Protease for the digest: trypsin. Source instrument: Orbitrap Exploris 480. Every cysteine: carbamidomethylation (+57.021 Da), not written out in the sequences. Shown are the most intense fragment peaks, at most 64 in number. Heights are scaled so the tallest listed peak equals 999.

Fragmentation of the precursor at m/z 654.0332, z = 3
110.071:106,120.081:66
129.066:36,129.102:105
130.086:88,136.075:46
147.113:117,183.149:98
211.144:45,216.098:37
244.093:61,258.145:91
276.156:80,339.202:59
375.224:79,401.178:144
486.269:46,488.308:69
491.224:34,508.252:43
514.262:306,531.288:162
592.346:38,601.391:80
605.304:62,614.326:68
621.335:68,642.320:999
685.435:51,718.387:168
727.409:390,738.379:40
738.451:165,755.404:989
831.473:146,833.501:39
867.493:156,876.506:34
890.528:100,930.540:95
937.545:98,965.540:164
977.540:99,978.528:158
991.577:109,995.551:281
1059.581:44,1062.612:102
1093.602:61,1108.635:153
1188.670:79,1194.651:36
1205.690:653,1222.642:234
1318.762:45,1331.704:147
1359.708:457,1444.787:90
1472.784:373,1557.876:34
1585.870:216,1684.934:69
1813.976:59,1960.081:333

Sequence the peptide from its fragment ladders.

The neutral mass is 1959.078 Da for the 3+ precursor at m/z 654.0332.

Beginning at water plus a proton (19.018), read the y ions from the C-terminus:
y1 147.113: +128.095 = K
y2 276.156: +129.043 = E
y3 375.224: +99.068 = V
y4 488.308: +113.084 = L/I
y5 601.391: +113.083 = L/I
y6 738.451: +137.060 = H
y7 867.493: +129.042 = E
y8 995.551: +128.058 = Q
y9 1108.635: +113.084 = L/I
y10 1205.690: +97.055 = P
y11 1318.762: +113.072 = L/I
MH+ - last y ion: 641.32 = a gap, not read here

b fragments, read from the N-terminus, starting with one proton (1.007):
b? 401.178: +400.171 = a gap, not read here
b? 514.262: +113.084 = L/I
b? 642.320: +128.058 = Q
b? 755.404: +113.084 = L/I
b? 965.540: +210.136 = a gap that may be L/I + P (this step gives no order)
b? 1093.602: +128.062 = Q
b? 1222.642: +129.040 = E
b? 1359.708: +137.066 = H
b? 1472.784: +113.076 = L/I
b? 1585.870: +113.086 = L/I
b? 1684.934: +99.064 = V
b? 1813.976: +129.042 = E
Difference between MH+ less water and the last b ion: 128.10 = K

These singly charged ions give only part of the sequence: {400.171}LQLPLQEHLLVEK. L is written for L/I.

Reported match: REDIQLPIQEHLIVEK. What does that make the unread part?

400.171 Da is RED, whose residues add up to 400.171.
Its calculated mass is 1959.079 Da, and the precursor gives 1959.078.

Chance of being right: 99%
Fragment assignments: b5 = 642.320, b6 = 755.404, y10 = 1205.690, b11 = 1359.708, a6 = 727.409, b12 = 1472.784, parent = 1960.081, b4 = 514.262, y8 = 995.551, b10 = 1222.642, b13 = 1585.870, internal PIQEHL = 718.387, y6 = 738.451, b8 = 965.540, y8-NH3 = 978.528, y7 = 867.493, y9 = 1108.635, a11 = 1331.704, b3 = 401.178, y1 = 147.113, imm. H = 110.071, y1-H2O = 129.102, y8-H2O = 977.540, a8 = 937.545, internal LP-CO = 183.149, y2-H2O = 258.145, a12 = 1444.787, y1-NH3 = 130.086, y2 = 276.156, y5 = 601.391, y3 = 375.224, y10-NH3 = 1188.670, y4 = 488.308, b14 = 1684.934, a5 = 614.326, internal PIQEH = 605.304, b9 = 1093.602, b15 = 1813.976, internal QLP = 339.202, a4 = 486.269, y11 = 1318.762, internal LP = 211.144, internal IQEH = 508.252, b6-NH3 = 738.379, a10 = 1194.651, a13 = 1557.876